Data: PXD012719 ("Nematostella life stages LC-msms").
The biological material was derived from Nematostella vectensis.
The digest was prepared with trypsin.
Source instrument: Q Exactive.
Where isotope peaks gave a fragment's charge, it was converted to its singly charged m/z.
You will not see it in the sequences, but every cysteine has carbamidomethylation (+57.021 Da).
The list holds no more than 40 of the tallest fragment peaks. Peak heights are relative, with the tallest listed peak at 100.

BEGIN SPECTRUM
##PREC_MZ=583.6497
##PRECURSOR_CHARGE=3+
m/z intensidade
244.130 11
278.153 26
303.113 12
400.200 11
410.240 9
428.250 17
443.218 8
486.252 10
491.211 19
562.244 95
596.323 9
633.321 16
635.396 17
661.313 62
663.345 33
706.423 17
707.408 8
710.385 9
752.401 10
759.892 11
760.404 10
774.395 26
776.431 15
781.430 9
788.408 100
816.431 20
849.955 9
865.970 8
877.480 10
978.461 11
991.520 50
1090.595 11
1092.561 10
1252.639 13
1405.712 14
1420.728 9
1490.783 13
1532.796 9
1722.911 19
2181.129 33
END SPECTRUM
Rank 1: CIKEEAAQLAALIYR
Estimated confidence: weak
Assignments:
635.396	y5
706.423	y6